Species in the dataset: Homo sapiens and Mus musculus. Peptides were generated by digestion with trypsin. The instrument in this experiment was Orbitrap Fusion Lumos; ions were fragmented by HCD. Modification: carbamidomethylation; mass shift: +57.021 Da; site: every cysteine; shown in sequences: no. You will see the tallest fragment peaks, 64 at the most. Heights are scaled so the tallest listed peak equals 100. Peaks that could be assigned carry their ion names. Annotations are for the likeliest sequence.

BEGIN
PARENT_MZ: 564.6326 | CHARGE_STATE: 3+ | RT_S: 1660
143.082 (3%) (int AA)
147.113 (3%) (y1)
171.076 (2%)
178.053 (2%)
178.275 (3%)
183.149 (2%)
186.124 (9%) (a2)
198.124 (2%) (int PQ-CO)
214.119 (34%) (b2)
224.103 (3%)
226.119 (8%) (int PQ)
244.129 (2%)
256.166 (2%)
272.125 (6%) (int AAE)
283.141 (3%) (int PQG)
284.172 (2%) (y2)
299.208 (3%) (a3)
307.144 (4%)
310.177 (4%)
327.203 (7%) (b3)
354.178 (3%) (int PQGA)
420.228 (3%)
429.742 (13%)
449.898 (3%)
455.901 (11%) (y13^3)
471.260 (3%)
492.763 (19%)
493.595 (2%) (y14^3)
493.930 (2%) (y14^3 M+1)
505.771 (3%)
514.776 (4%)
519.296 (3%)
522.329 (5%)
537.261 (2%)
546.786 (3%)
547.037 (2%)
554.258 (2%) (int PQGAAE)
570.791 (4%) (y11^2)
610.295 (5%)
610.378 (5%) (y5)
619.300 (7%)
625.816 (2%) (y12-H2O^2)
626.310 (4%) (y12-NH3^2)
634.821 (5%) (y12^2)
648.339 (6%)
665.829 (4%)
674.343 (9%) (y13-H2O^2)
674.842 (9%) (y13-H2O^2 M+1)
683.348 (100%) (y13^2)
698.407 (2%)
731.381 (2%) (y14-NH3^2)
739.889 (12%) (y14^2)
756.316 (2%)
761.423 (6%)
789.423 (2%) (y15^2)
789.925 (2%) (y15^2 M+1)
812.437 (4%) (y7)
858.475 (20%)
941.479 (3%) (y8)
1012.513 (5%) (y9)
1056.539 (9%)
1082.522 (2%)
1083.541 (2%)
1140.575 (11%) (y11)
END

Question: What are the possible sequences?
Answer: (+43.01)-AVIPQGAAESDGRIHK [0.85]; alternatively other [0.15]